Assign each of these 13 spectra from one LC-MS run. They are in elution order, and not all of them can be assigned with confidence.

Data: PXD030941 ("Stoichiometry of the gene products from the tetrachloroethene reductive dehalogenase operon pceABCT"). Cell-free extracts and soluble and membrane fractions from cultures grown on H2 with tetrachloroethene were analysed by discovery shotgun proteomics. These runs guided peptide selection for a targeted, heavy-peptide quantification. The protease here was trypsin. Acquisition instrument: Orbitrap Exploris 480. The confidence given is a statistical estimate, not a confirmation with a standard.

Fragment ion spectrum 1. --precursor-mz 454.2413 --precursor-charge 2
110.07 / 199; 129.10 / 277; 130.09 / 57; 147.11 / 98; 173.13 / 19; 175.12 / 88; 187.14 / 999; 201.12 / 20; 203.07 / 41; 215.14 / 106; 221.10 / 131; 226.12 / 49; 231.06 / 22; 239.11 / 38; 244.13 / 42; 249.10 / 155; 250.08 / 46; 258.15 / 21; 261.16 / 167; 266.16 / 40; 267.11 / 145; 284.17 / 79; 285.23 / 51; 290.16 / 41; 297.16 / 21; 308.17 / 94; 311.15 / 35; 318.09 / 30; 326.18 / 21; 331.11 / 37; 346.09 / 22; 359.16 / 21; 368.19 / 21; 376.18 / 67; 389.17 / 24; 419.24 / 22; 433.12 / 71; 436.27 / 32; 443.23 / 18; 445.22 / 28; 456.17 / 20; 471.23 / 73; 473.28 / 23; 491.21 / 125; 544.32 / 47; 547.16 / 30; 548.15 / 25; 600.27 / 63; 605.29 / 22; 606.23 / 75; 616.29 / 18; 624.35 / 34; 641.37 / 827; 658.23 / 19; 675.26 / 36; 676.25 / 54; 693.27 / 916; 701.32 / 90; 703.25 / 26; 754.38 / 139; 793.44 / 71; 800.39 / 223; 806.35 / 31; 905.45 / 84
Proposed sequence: EHPAQAVR [almost certain, 98%]
Residues the ladder does not order: E1-H2, Q5-V7
Peak assignments: y1 = 175.12 | y4 = 473.28 | y5 = 544.32 | y6 = 641.37 | b2 = 267.11 | y6-NH3 = 624.35 | b2-H2O = 249.10 | b6-H2O = 616.29 | a2 = 239.11 | int PAQ = 297.16 | int PAQA = 368.19 | imm. H = 110.07

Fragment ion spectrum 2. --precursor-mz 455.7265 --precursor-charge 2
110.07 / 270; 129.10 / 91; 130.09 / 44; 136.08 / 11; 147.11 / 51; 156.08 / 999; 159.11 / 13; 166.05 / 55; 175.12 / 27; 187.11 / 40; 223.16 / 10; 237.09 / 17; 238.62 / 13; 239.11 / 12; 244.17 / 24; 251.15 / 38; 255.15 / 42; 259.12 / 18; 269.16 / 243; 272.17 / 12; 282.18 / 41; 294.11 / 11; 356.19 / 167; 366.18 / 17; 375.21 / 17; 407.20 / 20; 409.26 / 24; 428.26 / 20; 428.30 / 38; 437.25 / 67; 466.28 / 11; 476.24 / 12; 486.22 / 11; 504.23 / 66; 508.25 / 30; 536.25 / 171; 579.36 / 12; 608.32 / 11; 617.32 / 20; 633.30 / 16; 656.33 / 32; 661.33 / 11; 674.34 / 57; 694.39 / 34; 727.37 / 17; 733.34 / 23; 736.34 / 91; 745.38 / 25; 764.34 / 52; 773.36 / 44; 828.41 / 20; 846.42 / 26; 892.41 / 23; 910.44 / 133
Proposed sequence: unidentified

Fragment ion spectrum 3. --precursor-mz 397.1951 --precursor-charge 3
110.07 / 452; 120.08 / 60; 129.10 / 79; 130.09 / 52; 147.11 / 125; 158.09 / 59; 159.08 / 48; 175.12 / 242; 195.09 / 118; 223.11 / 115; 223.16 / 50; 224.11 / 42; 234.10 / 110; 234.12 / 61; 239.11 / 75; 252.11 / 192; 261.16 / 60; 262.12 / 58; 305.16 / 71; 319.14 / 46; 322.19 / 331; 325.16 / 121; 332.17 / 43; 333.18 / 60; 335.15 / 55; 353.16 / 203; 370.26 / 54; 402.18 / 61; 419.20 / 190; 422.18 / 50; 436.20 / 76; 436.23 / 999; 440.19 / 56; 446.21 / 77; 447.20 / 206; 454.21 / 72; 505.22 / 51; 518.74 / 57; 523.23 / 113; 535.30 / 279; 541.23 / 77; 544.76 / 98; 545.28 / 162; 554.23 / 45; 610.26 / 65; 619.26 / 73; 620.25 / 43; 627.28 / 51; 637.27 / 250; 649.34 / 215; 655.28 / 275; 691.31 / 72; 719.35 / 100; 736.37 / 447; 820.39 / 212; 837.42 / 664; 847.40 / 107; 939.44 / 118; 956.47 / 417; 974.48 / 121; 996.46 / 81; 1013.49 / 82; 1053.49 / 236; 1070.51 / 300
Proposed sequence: TGGHTSNVNFR [almost certain, 99%]
Residues the ladder does not order: none
Peak assignments: y1 = 175.12 | y2 = 322.19 | y3 = 436.23 | y4 = 535.30 | y5 = 649.34 | y6 = 736.37 | y7 = 837.42 | y8 = 974.48 | y10^2 = 544.76 | b2 = 159.08 | b4 = 353.16 | b5 = 454.21 | b6 = 541.23 | b7 = 655.28 | y1-NH3 = 158.09 | y2-NH3 = 305.16 | y3-NH3 = 419.20 | y6-NH3 = 719.35 | y7-NH3 = 820.39 | y8-H2O = 956.47 | y9-H2O = 1013.49 | y10-H2O = 1070.51 | b4-H2O = 335.15 | b5-H2O = 436.20 | b6-H2O = 523.23 | b6-H2O^2 = 262.12 | b7-H2O = 637.27 | b7-H2O^2 = 319.14 | a4 = 325.16 | a7 = 627.28 | int GH = 195.09 | int HT = 239.11 | int GGH = 252.11 | int HTSN = 440.19 | imm. H = 110.07 | imm. F = 120.08

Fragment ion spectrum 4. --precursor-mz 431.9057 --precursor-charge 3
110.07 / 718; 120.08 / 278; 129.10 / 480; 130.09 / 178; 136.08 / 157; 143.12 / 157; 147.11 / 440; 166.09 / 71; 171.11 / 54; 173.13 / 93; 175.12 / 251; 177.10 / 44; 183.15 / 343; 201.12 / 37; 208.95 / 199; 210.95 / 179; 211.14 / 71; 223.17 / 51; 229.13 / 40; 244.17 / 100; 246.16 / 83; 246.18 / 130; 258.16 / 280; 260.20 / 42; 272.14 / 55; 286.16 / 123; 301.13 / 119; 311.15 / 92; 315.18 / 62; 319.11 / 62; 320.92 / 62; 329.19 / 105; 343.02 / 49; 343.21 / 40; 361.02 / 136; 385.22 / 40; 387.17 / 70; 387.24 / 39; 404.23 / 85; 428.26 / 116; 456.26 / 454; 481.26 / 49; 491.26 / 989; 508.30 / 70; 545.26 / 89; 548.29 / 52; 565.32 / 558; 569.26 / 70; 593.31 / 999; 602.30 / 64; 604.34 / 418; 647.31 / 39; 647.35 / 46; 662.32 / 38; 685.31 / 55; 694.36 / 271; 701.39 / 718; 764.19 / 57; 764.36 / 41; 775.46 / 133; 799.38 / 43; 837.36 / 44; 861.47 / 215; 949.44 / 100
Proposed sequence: RDIAHPISSAAR [almost certain, 99%]
Residues the ladder does not order: R1-D2, S9-A10
Peak assignments: y1 = 175.12 | y2 = 246.16 | y4 = 404.23 | y5 = 491.26 | y6 = 604.34 | y7 = 701.39 | b2 = 272.14 | b3 = 385.22 | b4 = 456.26 | b5 = 593.31 | y2-NH3 = 229.13 | a4 = 428.26 | a5 = 565.32 | int IS-CO = 173.13 | int PI-CO = 183.15 | int IS = 201.12 | int PI = 211.14 | imm. H = 110.07

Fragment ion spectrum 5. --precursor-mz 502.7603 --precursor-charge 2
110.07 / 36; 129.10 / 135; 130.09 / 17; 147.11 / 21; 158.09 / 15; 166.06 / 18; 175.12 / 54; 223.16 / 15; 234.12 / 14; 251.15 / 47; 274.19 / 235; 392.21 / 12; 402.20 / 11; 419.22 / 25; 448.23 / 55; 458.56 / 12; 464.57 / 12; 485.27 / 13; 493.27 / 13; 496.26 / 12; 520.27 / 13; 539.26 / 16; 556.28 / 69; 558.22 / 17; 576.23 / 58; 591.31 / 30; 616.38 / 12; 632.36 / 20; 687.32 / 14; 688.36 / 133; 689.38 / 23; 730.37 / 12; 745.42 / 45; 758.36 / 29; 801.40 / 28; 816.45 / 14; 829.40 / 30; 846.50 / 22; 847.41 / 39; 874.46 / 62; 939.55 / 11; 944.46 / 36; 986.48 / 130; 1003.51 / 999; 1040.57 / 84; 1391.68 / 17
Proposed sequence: RGLNDMAAR isolated at M+1 [highly likely, 85%]; else something else [less likely, 15%]
Residues the ladder does not order: G2-D5
Peak assignments: y1 = 175.12 | y4 = 448.23 | y8 = 847.41 | b5 = 556.28 | b6 = 687.32 | b7 = 758.36 | b8 = 829.40 | y1-NH3 = 158.09 | b5-NH3 = 539.26 | a7 = 730.37 | a8 = 801.40 | precursor = 1003.51

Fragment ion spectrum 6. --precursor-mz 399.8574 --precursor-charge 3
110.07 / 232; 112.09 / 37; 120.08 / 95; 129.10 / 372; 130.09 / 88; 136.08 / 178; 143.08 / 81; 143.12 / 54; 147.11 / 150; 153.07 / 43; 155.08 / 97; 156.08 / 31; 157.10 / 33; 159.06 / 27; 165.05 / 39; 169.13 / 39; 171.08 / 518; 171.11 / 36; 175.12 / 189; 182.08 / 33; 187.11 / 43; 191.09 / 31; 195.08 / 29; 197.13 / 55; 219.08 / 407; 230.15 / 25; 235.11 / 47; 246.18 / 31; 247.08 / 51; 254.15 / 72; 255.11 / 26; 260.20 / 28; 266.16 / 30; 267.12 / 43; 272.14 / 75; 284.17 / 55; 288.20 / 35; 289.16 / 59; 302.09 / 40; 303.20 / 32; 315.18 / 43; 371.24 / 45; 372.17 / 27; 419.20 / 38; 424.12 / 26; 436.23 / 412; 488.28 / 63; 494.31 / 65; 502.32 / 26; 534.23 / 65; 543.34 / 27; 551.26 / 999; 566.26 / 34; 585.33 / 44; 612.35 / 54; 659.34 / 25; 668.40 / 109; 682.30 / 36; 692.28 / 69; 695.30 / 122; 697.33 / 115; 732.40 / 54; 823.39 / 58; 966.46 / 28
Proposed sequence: SMGVKEEFDR [almost certain, 99%]
Residues the ladder does not order: S1-M2, G3-V4, E7-D9
Peak assignments: y1 = 175.12 | y4 = 566.26 | y5 = 695.30 | y6 = 823.39 | b2 = 219.08 | y2-H2O = 272.14 | y3-H2O = 419.20 | a2 = 191.09 | imm. R-NH3 = 112.09 | imm. F = 120.08

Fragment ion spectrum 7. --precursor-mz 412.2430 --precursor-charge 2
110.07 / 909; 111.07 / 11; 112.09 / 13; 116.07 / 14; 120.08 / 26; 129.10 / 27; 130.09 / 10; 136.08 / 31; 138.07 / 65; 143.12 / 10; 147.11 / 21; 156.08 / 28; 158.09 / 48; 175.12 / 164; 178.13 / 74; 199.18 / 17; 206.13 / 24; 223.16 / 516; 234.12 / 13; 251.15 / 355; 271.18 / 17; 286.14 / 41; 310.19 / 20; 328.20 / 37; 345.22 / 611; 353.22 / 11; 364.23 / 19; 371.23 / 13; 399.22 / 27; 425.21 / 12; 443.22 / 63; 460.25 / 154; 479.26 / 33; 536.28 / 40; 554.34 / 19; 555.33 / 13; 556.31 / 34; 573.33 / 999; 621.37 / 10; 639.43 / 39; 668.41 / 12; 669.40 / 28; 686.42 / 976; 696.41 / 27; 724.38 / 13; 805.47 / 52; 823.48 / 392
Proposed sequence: HLIDGLR [almost certain, 99%]
Residues the ladder does not order: none
Peak assignments: y1 = 175.12 | y3 = 345.22 | y4 = 460.25 | y5 = 573.33 | y6 = 686.42 | b2 = 251.15 | b3 = 364.23 | b4 = 479.26 | b5 = 536.28 | y1-NH3 = 158.09 | y2-NH3 = 271.18 | y3-NH3 = 328.20 | y4-NH3 = 443.22 | y5-H2O = 555.33 | y5-NH3 = 556.31 | y6-H2O = 668.41 | y6-NH3 = 669.40 | a2 = 223.16 | precursor = 823.48 | int IDG = 286.14 | int LIDG = 399.22 | imm. H = 110.07 | imm. R-NH3 = 112.09

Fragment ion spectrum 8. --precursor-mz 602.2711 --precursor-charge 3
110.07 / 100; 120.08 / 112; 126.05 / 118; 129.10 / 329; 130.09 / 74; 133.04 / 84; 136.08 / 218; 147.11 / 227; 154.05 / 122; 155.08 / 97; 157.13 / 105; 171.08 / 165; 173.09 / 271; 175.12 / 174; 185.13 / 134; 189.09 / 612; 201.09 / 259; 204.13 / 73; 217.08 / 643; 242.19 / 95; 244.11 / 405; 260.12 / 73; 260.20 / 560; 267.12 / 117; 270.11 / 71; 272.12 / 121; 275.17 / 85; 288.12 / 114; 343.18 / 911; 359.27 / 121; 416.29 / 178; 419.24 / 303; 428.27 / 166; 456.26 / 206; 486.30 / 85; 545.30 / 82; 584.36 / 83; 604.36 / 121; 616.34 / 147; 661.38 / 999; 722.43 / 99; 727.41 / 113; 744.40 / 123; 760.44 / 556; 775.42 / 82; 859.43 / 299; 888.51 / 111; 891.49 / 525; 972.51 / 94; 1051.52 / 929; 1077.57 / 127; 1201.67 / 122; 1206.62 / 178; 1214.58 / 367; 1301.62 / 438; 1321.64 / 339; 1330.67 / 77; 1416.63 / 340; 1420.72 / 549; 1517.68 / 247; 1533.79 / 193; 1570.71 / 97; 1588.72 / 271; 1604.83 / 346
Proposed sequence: SEATDSYC(+57.02)MVGGKPFR [almost certain, 99%]
Residues the ladder does not order: S1-E2, G12-K13, P14-F15
Peak assignments: y1 = 175.12 | y3 = 419.24 | y5 = 604.36 | y6 = 661.38 | y7 = 760.44 | y8 = 891.49 | y9 = 1051.52 | y10 = 1214.58 | y11 = 1301.62 | y12 = 1416.63 | y13 = 1517.68 | y14 = 1588.72 | b2 = 217.08 | b3 = 288.12 | y14-H2O = 1570.71 | b3-H2O = 270.11 | a2 = 189.09 | a3 = 260.12 | int AT-H2O = 155.08 | int AT = 173.09 | int EA = 201.09 | imm. F = 120.08 | imm. C(cam) = 133.04 | imm. Y = 136.08

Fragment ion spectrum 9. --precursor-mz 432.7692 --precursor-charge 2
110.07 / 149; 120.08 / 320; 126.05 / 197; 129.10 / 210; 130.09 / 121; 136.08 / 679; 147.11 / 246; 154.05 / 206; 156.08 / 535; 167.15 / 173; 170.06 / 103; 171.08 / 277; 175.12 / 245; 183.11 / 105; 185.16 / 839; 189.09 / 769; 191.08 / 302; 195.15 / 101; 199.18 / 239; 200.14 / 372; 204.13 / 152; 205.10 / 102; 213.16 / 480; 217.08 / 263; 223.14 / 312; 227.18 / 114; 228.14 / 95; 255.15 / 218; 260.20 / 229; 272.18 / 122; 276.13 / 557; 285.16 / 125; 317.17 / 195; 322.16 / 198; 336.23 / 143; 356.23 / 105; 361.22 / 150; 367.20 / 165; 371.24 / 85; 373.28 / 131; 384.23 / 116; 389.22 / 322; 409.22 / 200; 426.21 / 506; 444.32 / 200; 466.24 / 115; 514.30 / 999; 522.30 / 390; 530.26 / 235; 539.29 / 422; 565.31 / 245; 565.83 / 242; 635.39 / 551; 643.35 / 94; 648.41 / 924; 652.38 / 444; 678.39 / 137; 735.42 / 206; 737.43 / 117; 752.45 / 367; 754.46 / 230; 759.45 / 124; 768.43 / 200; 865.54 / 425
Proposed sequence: LVIIGNVH [almost certain, 99%]
Residues the ladder does not order: L1-V2, G5-N6
Peak assignments: y1 = 156.08 | y2 = 255.15 | y4 = 426.21 | y5 = 539.29 | y6 = 652.38 | b2 = 213.16 | y4-NH3^2 = 205.10 | b2-H2O = 195.15 | a2 = 185.16 | int IGN = 285.16 | int IGNV = 384.23 | imm. H = 110.07

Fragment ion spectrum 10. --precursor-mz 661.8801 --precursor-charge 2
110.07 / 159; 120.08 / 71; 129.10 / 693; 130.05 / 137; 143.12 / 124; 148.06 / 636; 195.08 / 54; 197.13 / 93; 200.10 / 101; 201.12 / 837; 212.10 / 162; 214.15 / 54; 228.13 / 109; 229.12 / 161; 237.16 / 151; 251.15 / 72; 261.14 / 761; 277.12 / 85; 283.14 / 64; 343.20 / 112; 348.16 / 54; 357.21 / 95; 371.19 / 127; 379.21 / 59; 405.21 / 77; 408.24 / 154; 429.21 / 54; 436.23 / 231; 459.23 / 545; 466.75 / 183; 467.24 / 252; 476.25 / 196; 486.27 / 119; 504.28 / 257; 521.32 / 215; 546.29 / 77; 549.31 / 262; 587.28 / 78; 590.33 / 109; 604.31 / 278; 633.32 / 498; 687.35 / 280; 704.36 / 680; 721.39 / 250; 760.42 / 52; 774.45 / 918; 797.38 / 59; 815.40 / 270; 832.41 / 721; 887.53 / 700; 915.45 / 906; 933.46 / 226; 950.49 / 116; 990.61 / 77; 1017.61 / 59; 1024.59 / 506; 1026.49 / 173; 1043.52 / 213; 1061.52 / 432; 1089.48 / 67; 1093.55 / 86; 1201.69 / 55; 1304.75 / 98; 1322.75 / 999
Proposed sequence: GLGAHLIATVASGR [more likely than not, 75%]; else something else [less likely, 25%]
Peak assignments: y6 = 590.33 | y8 = 774.45 | y9 = 887.53 | y10 = 1024.59 | b3 = 228.13 | b5 = 436.23 | b6 = 549.31 | y8-NH3^2 = 379.21 | y10-NH3^2 = 504.28 | a2 = 143.12 | a5 = 408.24 | a6 = 521.32 | precursor = 1322.75 | int ATVA = 343.20 | imm. H = 110.07

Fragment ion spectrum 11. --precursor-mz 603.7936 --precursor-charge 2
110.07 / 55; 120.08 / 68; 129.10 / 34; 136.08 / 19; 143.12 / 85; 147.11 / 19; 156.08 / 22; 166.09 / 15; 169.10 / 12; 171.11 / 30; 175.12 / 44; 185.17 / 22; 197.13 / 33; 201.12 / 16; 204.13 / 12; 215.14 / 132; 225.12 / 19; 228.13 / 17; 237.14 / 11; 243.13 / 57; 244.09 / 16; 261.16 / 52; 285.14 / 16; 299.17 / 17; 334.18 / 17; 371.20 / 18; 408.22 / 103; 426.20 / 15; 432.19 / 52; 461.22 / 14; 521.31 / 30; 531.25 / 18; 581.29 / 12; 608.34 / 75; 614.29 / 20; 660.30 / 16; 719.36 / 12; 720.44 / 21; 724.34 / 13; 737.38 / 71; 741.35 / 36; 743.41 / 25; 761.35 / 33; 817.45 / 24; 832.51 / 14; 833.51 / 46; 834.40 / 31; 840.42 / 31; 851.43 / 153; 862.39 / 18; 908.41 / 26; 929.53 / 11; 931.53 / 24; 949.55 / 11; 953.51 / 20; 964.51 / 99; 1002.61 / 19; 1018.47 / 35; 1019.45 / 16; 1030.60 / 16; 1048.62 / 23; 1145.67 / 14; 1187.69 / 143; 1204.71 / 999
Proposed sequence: GIQFTEVHFE [highly likely, 90%]
Residues the ladder does not order: G1-I2, H8-E10
Peak assignments: y3 = 432.19 | y4 = 531.25 | y5 = 660.30 | y6 = 761.35 | y7 = 908.41 | b2 = 171.11 | b3 = 299.17 | y8-H2O = 1018.47 | y8-NH3 = 1019.45 | a2 = 143.12 | imm. H = 110.07 | imm. F = 120.08

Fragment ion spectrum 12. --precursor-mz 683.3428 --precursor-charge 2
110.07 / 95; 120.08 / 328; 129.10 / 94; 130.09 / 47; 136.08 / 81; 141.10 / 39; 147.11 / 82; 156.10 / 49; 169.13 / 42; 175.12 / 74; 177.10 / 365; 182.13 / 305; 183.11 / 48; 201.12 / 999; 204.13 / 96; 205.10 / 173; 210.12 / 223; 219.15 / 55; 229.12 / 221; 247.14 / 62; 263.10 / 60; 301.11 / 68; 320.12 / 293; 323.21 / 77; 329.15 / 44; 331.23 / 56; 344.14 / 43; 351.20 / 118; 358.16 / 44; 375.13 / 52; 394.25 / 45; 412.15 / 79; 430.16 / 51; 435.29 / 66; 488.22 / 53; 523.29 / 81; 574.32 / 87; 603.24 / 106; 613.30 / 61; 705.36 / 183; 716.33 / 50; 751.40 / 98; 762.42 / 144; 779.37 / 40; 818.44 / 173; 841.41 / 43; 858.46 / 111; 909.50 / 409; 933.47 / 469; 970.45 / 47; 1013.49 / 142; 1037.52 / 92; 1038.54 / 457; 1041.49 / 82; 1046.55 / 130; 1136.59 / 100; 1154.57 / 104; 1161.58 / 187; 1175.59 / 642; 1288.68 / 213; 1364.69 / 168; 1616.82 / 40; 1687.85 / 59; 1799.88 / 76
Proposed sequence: GFDIDLMNEIAK [almost certain, 99%]
Residues the ladder does not order: G1-F2, N8-E9, I10-A11
Peak assignments: y1 = 147.11 | y3 = 331.23 | y5 = 574.32 | y6 = 705.36 | y7 = 818.44 | y8 = 933.47 | y9 = 1046.55 | y10 = 1161.58 | b2 = 205.10 | b3 = 320.12 | y1-H2O = 129.10 | y1-NH3 = 130.09 | y2-NH3 = 201.12 | a2 = 177.10 | int DID = 344.14 | int MNE = 375.13 | int LMNE = 488.22 | imm. F = 120.08

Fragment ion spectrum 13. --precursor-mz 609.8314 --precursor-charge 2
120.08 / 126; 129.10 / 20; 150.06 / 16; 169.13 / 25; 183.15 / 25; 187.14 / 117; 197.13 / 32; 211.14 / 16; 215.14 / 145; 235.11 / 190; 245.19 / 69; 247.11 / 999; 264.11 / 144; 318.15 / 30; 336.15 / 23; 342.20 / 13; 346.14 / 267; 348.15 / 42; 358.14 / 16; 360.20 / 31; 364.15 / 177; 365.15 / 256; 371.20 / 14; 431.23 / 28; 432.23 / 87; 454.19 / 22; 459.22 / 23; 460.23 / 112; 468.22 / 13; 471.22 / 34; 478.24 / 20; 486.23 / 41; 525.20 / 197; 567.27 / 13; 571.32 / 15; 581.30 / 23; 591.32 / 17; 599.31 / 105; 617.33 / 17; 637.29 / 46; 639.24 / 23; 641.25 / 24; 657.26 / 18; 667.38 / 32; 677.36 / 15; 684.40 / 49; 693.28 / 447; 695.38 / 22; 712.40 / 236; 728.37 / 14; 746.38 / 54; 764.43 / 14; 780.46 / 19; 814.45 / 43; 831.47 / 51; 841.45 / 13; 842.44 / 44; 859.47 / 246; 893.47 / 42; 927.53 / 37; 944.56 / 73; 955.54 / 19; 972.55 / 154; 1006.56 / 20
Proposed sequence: KNGADLIFLPM [almost certain, 99%]
Residues the ladder does not order: K1-A4
Peak assignments: y1 = 150.06 | y2 = 247.11 | y3 = 360.20 | b4 = 371.20 | b5 = 486.23 | b6 = 599.31 | b7 = 712.40 | b8 = 859.47 | b9 = 972.55 | b5-H2O = 468.22 | b5-NH3^2 = 235.11 | b6-H2O = 581.30 | b7-NH3 = 695.38 | b8-H2O = 841.45 | b8-NH3 = 842.44 | a6 = 571.32 | a7 = 684.40 | a8 = 831.47 | a9 = 944.56 | int LP-CO = 183.15 | int LP = 211.14 | int DLI = 342.20 | int NGAD = 358.14 | imm. F = 120.08